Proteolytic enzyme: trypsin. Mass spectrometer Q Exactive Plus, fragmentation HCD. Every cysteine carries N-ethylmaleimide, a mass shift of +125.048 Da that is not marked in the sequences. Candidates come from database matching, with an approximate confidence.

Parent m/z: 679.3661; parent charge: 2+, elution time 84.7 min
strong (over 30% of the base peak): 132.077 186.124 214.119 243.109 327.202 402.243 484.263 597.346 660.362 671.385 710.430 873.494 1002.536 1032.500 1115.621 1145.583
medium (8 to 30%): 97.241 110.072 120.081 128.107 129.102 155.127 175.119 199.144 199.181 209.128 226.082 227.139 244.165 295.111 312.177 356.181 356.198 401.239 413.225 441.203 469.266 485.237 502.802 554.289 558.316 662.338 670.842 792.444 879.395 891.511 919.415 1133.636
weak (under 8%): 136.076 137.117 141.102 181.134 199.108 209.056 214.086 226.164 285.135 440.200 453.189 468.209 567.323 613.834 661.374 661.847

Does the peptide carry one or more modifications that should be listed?
No, there is none to report.

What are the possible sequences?
NQLEYLLATHR
ID confidence: almost certain
Runners-up: none

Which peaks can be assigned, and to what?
{"110.07": "H immonium", "136.08": "Y immonium", "175.12": "y1", "226.08": "b2-NH3", "243.11": "b2", "312.18": "y2", "413.23": "y3", "468.21": "b4-NH3", "484.26": "y4", "485.24": "b4", "558.32": "y9++", "597.35": "y5", "613.83": "y10-NH3++", "710.43": "y6", "873.49": "y7", "1002.54": "y8", "1115.62": "y9"}

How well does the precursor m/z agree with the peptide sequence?
Compared with the calculated m/z (679.3648), the error amounts to +1.9 ppm.